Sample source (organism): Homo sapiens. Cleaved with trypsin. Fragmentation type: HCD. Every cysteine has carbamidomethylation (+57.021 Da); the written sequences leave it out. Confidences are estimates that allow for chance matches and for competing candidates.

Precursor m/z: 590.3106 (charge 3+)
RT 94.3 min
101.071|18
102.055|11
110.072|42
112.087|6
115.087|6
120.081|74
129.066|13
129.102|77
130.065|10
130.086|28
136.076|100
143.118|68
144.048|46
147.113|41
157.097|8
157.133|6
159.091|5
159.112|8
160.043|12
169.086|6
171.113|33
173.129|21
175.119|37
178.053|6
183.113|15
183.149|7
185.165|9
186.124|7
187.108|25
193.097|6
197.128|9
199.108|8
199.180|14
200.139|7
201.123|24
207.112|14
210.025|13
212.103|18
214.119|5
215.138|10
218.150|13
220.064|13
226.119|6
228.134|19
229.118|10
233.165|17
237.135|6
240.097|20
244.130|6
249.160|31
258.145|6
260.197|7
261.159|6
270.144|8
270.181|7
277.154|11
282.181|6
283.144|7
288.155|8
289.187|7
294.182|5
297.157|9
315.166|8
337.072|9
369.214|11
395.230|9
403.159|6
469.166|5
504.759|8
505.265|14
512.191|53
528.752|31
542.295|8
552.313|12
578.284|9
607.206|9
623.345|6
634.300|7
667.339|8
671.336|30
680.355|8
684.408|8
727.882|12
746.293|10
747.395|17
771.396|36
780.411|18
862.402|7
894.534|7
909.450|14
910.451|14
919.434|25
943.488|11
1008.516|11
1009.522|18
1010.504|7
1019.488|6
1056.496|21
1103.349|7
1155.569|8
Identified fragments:
147.11,y1+ +K
218.15,y2+ +A
289.19,y3+ +A
634.30,y6+ +SEE
919.43,y9+ +GN(+0.98)L
1056.50,y10+ +H
528.75,y10++
1155.57,y11+ +V
578.28,y11++
671.34,y13++ +SV
727.88,y14++ +I
771.40,y15++ +S
129.07,b2+ +AG
228.13,b3+ +V
315.17,b4+ +S
129.10,y1-H2O+
130.09,y1-NH3+
201.12,y2-NH3+
297.16,b4-H2O+
667.34,b14-H2O++
101.07,a2+
200.14,a3+
226.12,int. GVS-H2O
244.13,int. GVS
270.14,int. SIS-H2O
288.16,int. SIS
102.06,Imm-E
110.07,Imm-H
Top hit: AGVSISVVHGN(+0.98)LSEEAAK
Conf.: 0.99
PTMs: deamidation on N11
Elemental formula: C75H125N21O28
Intensity explained: 33%
Bond coverage: 11 of 17
Species: Homo sapiens
Order not fixed by the main ion series: A1-G2, S6-V7, G10-L12, S13-E15